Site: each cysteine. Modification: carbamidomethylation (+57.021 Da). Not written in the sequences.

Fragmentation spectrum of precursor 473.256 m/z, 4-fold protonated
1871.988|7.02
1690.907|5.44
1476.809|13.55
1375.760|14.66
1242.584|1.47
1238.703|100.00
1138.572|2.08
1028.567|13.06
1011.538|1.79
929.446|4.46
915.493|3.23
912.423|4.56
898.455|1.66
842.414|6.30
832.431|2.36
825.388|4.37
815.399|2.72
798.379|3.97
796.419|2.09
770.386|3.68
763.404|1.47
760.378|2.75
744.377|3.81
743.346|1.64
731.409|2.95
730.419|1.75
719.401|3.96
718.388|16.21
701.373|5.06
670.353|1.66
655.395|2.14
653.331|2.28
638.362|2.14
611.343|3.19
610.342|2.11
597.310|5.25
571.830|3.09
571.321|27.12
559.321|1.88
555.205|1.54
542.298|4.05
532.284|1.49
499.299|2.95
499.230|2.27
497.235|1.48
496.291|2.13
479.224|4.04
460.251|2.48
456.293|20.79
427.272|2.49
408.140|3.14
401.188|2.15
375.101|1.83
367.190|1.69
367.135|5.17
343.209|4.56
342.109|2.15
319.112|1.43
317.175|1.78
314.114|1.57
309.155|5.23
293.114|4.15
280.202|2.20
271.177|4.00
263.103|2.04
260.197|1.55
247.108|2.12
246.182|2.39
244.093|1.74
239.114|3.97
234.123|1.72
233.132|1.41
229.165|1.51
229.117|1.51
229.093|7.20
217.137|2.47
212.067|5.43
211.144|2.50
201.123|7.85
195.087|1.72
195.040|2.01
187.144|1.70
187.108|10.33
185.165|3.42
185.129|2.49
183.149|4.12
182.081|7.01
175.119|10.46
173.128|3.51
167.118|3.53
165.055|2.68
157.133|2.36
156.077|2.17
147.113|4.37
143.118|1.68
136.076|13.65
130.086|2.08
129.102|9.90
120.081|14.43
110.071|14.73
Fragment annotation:
- y1 +R, 175.119
- y4 +PVQ, 499.299
- y5 +R, 655.395
- y8 +LME, 1028.567
- y10 +PL, 1238.703
- y11 +H, 1375.760
- y12 +T, 1476.809
- y14 +DV, 1690.907
- y7-NH3, 898.455
- y8-NH3, 1011.538
- y10-NH3++, 611.343
- b5-H2O, 497.235
- internal-VT-CO, 173.128
- internal-PL-CO, 183.149
- internal-VT, 201.123
- internal-PL, 211.144
- internal-TH, 239.114
- H immonium, 110.071
Shortlist:
- QADVTHPLLMERPVQR | 99%
Calculated monoisotopic mass: 1888.9942 Da
Intensity explained: 38%
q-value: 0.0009
Cleavage: one end was not made by the enzyme

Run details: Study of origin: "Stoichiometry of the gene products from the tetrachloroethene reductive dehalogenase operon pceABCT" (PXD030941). Protease: trypsin. Which instrument? Orbitrap Exploris 480.